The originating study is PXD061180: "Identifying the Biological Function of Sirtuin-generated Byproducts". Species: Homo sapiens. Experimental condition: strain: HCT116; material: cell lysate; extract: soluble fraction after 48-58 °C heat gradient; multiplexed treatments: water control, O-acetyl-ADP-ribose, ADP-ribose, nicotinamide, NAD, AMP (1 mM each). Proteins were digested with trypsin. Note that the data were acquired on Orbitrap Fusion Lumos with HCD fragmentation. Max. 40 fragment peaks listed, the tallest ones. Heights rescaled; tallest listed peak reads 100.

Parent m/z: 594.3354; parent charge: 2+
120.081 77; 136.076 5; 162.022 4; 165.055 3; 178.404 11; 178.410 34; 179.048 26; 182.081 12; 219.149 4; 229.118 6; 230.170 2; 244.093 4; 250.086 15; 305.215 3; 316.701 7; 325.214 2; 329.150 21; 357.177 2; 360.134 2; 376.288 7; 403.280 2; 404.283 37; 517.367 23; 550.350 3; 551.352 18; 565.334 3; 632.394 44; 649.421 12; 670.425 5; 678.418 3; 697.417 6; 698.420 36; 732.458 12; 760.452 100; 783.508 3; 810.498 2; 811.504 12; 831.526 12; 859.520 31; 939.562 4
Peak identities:
| m/z | ion |
|---|---|
| 182.081 | y1 |
| 329.150 | y2 |
| 404.283 | b1 |
| 517.367 | b2 |
| 632.394 | b3 |
| 760.452 | b4 |
| 859.520 | b5 |
| 376.288 | a1 |
| 732.458 | a4 |
| 831.526 | a5 |
| 229.118 | LD internal |
| 244.093 | DQ internal |
| 357.177 | LDQ internal |
| 120.081 | imm F |
| 136.076 | imm Y |
| 305.215 | intact tag |
Match: [+304.2071]-VLDQVFY
Conf.: 99%
Modifications: a TMTpro tag on the N-terminus; Formula: C51[13C]7H87N9[15N]2O15; Theoretical neutral mass: 1186.6559 Da; Precursor mass error: +0.3 ppm; Intensity explained: 64%; Cleavages seen: 6 of 6; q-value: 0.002; Taxon: Homo sapiens; Observed mass: 1186.656 Da; Specificity: one end was not made by the enzyme; Residues the ladder does not order: none